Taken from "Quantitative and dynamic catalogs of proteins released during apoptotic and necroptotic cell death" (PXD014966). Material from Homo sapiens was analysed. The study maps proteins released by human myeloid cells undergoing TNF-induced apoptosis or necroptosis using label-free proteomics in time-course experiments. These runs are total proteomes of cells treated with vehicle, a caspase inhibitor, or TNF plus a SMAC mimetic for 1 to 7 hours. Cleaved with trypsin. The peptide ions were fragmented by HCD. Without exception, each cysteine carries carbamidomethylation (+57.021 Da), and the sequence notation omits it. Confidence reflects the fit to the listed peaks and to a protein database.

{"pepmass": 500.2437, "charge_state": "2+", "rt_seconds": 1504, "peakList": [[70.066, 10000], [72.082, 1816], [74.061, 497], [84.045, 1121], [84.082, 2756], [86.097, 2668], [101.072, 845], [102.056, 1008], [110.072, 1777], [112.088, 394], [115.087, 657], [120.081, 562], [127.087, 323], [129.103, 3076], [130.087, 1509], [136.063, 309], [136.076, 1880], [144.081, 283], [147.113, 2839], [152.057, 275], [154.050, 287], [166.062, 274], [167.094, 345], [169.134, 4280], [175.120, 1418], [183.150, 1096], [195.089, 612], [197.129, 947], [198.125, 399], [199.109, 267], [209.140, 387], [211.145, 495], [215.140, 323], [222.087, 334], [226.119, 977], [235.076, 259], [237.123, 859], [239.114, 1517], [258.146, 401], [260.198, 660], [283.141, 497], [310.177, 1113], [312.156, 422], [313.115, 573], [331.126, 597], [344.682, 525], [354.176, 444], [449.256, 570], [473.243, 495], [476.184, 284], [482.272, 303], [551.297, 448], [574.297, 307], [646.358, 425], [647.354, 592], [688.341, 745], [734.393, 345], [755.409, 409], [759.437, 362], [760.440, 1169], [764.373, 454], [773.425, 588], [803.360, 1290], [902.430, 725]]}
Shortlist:
1. PVDNTYYK, confident, 99%
Modifications: none | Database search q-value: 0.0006 | Organism: Homo sapiens | Measured neutral mass: 998.473 Da | Order taken from the database: N4-T5
Peak labels: 70.07 P immonium, 72.08 V immonium, 74.06 T immonium, 84.08 K-NH3 immonium, 129.10 y1-H2O, 130.09 y1-NH3, 136.08 Y immonium, 147.11 y1, 169.13 a2, 197.13 b2, 310.18 y2, 312.16 b3, 313.12 int(DNT-H2O), 331.13 int(DNT), 473.24 y3, 803.36 y6, 902.43 y7